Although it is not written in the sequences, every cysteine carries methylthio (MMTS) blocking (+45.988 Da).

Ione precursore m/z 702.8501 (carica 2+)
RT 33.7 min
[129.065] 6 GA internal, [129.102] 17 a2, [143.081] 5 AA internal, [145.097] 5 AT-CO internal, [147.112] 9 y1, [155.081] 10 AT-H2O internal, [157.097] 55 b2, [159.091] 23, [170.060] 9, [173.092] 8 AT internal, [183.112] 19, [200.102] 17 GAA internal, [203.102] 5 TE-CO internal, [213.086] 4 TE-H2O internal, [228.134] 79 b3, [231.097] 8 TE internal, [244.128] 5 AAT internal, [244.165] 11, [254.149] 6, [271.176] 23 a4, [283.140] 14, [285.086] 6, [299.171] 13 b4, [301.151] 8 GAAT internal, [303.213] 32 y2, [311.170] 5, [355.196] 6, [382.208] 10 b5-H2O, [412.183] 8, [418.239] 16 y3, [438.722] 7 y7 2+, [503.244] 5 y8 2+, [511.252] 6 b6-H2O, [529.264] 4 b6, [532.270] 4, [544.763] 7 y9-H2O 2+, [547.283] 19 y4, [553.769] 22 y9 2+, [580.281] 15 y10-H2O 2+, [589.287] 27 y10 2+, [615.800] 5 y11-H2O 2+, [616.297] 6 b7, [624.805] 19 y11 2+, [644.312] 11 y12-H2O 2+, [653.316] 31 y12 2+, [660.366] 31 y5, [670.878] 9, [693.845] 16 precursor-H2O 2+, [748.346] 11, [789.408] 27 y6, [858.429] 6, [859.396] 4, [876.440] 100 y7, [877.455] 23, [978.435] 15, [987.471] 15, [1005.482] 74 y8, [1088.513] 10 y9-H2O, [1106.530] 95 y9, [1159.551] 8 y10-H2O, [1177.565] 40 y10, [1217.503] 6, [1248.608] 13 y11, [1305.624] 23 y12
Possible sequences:
#1 VGAATESELEDRK: 0.99
Elemental formula: C57H97N17O24; Calculated monoisotopic mass: 1403.6892 Da; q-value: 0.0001; Order taken from the database: none

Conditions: The material is from Marchantia polymorpha. Proteins were cut into peptides with trypsin. Measured on Orbitrap Exploris 480 (HCD).